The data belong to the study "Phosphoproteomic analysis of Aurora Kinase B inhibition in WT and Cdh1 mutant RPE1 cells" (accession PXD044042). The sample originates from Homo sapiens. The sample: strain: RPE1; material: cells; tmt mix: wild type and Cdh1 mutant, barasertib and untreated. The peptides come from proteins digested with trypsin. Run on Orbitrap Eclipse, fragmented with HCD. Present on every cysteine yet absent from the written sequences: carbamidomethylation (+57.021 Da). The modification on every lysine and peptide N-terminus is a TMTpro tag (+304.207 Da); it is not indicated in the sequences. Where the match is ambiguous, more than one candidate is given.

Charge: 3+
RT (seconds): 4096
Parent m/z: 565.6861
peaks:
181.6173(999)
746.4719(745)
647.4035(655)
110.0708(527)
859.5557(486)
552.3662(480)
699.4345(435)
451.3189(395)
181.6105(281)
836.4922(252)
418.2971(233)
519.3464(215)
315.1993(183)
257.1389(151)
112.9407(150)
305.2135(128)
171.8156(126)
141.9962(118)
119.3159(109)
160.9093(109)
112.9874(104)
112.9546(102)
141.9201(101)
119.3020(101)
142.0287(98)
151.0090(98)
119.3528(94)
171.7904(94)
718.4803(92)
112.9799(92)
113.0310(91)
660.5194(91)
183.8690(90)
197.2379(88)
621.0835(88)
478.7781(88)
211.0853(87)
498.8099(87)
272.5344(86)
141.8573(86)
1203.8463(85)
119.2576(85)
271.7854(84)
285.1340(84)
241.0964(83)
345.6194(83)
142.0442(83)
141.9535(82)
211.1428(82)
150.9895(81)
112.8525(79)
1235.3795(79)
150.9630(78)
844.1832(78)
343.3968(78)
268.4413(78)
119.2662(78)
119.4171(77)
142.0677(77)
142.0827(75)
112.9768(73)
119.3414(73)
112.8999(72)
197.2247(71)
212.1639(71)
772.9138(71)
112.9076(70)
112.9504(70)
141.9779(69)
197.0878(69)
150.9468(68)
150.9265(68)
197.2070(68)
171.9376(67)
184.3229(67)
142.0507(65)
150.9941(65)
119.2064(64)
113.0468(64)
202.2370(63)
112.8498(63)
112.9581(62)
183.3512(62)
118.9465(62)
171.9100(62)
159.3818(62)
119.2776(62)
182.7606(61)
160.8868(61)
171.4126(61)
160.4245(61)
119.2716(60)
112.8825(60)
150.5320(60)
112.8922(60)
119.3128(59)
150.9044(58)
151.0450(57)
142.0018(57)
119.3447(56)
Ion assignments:
110.0708: imm. H
305.2135: whole tag
418.2971: b1
451.3189: y1
498.8099: b6 2+
519.3464: b2
552.3662: y2
647.4035: b3
699.4345: y3
718.4803: a4
746.4719: b4
836.4922: y4
859.5557: b5
Top hit: ITQVLHFTK (prob. 0.99)
Elemental formula: C67[13C]14H133N15[15N]4O19
Monoisotopic mass: 1694.0376 Da
Error: -0.7 ppm
Intensity explained: 37%
Cleavages seen: 8 of 8
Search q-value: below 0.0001
Residues whose order the peaks leave open: none